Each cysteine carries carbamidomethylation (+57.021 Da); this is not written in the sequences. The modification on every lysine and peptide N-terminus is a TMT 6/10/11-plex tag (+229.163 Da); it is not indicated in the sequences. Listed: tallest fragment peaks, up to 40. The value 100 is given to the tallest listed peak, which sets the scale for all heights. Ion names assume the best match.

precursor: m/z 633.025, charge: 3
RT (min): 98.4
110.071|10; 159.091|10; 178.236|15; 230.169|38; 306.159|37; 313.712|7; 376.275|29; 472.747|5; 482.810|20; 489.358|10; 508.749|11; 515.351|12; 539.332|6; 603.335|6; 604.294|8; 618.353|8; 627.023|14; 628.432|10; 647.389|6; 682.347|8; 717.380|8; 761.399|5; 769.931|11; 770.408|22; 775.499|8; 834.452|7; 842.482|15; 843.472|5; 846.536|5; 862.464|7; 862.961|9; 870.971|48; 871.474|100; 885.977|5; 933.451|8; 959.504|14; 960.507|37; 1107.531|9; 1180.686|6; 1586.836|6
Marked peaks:
* 230.169 = cleaved tag
* 376.275 = y1
* 482.810 = y6++
* 515.351 = y2-NH3
* 604.294 = b3
* 627.023 = prec-H2O+++
* 628.432 = y3-NH3
* 647.389 = y9++
* 717.380 = b4
* 761.399 = b11++
* 769.931 = y11++
* 775.499 = y4-NH3
* 846.536 = y5-NH3
* 933.451 = b6
* 1180.686 = y8
Candidates, best first:
- EMNLSETAFIRK [90%]
Modified residues: only the fixed ones
Elemental formula: C78[13C]8H143N19[15N]2O24S
Calculated mass: 1896.0545 Da
Bonds covered: 5 of 11
Species: Felis catus
Order not shown by the fragments: M2-N3, S5-E6, T7-R11

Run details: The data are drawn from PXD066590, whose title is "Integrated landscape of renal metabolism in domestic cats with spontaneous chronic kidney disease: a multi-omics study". The sample analysed here came from Felis catus. The sample: material: kidney cortex. Peptides were generated by digestion with trypsin. MS instrument: Orbitrap Fusion Lumos.